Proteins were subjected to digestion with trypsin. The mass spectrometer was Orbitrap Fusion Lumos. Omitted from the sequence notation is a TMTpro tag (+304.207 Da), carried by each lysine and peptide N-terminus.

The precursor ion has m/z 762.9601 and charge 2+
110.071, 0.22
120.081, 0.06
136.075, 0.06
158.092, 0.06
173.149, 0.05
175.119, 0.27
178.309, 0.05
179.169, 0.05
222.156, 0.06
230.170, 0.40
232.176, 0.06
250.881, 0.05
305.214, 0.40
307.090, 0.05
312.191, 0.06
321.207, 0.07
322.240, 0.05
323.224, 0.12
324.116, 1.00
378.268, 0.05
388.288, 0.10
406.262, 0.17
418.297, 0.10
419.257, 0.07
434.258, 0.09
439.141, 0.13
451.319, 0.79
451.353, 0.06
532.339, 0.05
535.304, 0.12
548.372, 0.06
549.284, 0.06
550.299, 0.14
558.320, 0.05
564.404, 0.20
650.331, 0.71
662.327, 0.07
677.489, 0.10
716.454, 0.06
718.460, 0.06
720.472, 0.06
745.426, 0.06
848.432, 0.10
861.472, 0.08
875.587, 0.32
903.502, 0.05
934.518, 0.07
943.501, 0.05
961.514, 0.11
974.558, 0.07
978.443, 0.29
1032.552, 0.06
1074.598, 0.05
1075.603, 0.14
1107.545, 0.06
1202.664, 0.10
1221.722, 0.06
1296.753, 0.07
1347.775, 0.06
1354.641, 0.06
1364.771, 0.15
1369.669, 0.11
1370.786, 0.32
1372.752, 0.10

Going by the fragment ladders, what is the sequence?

The precursor's neutral mass is 1523.906 Da, given m/z 762.9601 and charge 2+.

Here is the y series, read from the C-terminus and starting from water plus a proton (19.018):
y1 451.319: +432.301 = K(+304.21)
y2 564.404: +113.085 = L/I
y3 677.489: +113.085 = L/I
y5 875.587: +198.098 = a mass that would fit P + T
Step from the final y ion to the whole peptide (MH+): 649.33 = unidentified residues

b series, read from the N-terminus, starting from a proton (1.007):
b1 406.262: +405.255 = T with the terminal +304.21
b2 535.304: +129.042 = E
b3 650.331: +115.027 = D
b5 848.432: +198.101 = a mass that would fit P + T
b6 961.514: +113.082 = L/I
b7 1074.598: +113.084 = L/I
From the end of the b ladder to the whole peptide (MH+, less water): 432.30 = K(+304.21)

Reading, N- to C-terminus: TED(198.101 Da)LLK (unresolved stretches are given as masses). Read L as L or I.

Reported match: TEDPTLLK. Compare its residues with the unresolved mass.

PT accounts for the 198.101 gap (calc. 198.100).
Peptide mass: 1523.906 Da (calculated).

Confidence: 0.99
Assignments: cleaved tag (305.214) | int(PTL) (312.191) | a1 (378.268) | b1 (406.262) | y1 (451.319) | b2 (535.304) | y2 (564.404) | b3 (650.331) | y3 (677.489) | b5 (848.432) | y5 (875.587) | b6-H2O (943.501) | b6 (961.514) | b7 (1074.598)